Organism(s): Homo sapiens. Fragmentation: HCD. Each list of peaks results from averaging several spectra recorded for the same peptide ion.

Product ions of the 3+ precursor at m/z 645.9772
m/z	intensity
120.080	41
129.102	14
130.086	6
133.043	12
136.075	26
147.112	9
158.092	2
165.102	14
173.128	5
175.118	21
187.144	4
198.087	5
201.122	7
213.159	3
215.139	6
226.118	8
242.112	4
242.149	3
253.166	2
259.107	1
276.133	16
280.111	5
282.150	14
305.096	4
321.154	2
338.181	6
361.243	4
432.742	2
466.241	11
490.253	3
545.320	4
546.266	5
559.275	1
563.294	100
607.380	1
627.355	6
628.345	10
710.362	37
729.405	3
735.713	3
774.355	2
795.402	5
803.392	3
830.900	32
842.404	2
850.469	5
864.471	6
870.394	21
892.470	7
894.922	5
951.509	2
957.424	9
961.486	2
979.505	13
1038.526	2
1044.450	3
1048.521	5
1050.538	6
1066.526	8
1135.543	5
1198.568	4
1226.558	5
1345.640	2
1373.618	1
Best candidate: FQLRPSYSSC(+57.02)FPQYR
Conf.: 0.99
PTMs: carbamidomethylation on C10
Elemental formula: C88H126N24O24S
Calculated monoisotopic mass: 1934.9098 Da
Cleavages seen: 13 of 14
Protein: Keratinocyte proline-rich protein (KPRP, Q5T749)
Order taken from the database: P5-S6
Ion assignments: {"imm. F": 120.080, "imm. C(cam)": 133.043, "imm. Y": 136.075, "y1-NH3": 158.092, "y1": 175.118, "int PQ": 226.118, "int QL": 242.149, "b2-NH3": 259.107, "b2": 276.133, "y4(2+)": 282.150, "y2-NH3": 321.154, "y2": 338.181, "y3": 466.241, "b8(2+)": 490.253, "b4": 545.320, "y4-NH3": 546.266, "y4": 563.294, "y5": 710.362, "b6": 729.405, "y12(2+)": 774.355, "y13(2+)": 830.900, "a7": 864.471, "y6": 870.394, "b7": 892.470, "y14(2+)": 894.922, "a8": 951.509, "y7": 957.424, "b8-H2O": 961.486, "b8": 979.505, "a9": 1038.526, "y8": 1044.450, "b9-H2O": 1048.521, "b9": 1066.526, "a10": 1198.568, "b10": 1226.558, "a11": 1345.640, "b11": 1373.618}